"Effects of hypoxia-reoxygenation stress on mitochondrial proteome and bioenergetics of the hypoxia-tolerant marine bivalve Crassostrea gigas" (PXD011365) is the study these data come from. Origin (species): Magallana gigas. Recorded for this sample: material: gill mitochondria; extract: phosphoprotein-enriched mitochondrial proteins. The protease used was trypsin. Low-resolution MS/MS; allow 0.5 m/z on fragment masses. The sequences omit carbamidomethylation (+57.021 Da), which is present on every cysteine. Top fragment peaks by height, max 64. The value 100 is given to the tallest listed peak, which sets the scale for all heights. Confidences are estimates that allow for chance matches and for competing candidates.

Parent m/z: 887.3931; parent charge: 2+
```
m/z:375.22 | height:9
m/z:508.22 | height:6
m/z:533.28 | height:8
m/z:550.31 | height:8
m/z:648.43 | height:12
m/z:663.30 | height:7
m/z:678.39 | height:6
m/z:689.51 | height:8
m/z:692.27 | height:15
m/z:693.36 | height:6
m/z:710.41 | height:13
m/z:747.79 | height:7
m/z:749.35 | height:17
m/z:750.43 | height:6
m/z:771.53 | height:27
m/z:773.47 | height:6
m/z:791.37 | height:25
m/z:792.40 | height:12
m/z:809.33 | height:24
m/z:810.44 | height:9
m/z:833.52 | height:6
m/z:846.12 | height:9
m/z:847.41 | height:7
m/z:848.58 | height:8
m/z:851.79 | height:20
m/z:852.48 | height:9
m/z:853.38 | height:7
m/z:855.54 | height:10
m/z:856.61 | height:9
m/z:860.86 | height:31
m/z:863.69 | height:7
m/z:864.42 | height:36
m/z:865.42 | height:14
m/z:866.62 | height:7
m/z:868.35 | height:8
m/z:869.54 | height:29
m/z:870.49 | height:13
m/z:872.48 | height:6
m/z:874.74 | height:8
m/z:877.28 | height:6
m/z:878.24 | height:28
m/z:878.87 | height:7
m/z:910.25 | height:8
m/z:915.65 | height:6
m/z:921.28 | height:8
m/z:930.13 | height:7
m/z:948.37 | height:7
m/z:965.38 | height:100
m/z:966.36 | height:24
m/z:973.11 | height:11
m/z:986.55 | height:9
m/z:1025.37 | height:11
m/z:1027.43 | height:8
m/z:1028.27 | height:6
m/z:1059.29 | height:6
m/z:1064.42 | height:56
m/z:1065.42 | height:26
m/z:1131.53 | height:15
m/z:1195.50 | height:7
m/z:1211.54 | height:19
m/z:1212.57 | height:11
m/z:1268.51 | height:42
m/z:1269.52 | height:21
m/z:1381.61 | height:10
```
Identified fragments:
375.22,b3-H2O
533.28,y5
648.43,y6
692.27,b6-H2O
693.36,b6-H2O M+1
710.41,b6
749.35,y7
750.43,y7 M+1
771.53,y14++
791.37,b7-H2O
792.40,b7-H2O M+1
809.33,b7
810.44,b7 M+1
847.41,y8-NH3
864.42,y8
865.42,y8 M+1
878.24,precursor-H2O++
910.25,b8
948.37,y9-NH3
965.38,y9
966.36,y9 M+1
1025.37,b9
1064.42,y10
1065.42,y10 M+1
1211.54,y11
1212.57,y11 M+1
1268.51,y12
1269.52,y12 M+1
1381.61,y13
Call: MTCLGFVTDTDSQGNK [firm]
Modified residues: only the fixed ones; Elemental formula: C72H116N20O28S2; Precursor mass error: +0.4 ppm; Intensity explained: 65%; Backbone bonds with an ion: 10 of 15; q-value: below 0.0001; Observed mass: 1772.772 Da